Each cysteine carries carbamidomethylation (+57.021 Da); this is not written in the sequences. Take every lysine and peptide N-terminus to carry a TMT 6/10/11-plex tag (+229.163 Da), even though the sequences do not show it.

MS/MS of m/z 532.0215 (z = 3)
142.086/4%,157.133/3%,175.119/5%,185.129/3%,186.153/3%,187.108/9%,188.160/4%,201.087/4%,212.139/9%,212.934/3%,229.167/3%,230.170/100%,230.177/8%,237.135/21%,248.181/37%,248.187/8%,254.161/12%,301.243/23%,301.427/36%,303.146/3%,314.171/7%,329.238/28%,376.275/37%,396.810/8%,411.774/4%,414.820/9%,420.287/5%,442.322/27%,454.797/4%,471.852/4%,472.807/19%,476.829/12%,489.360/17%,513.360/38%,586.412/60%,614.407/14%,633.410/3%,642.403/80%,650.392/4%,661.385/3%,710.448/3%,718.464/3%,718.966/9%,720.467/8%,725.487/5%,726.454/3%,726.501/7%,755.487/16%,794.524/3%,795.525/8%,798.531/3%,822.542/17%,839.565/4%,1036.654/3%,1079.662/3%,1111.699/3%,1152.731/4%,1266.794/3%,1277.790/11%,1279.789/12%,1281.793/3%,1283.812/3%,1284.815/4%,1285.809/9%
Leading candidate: VLAEIPRPLK
Confidence: firm, 99%
PTMs: only the fixed ones
Intensity explained: 63%
Cleavages seen: 8 of 9
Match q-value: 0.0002
Measured neutral mass: 1593.043 Da
Residues the ladder does not order: P6-R7
Fragment assignments: y1 376.275; y2 489.360; y3 586.412; y5 839.565; y5++ 420.287; y6++ 476.829; y8 1152.731; y9++ 633.410; b1 329.238; b2 442.322; b3 513.360; b4 642.403; b5 755.487; y4-NH3 725.487; y5-NH3 822.542; y5-NH3++ 411.774; a1 301.243; a4 614.407; int(LA-CO) 157.133; int(LA) 185.129; int(AE) 201.087; int(PR) 254.161; int(LAE) 314.171; whole tag 230.170

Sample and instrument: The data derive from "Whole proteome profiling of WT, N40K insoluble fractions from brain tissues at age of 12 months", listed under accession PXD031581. Sample species: Mus musculus. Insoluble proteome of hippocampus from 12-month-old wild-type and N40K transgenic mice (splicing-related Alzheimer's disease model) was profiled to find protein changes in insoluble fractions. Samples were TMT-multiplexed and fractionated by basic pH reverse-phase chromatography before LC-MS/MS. Conditions of this sample: run type: fraction series; material: hippocampus; time: 12 months of age; extract: RIPA-insoluble fraction (8 M urea, 2% SDS); tmt mix: wild type and N40K transgenic; fraction: 30. Digested with trypsin. The fragmentation method was HCD, and the measurements were made on Q Exactive HF.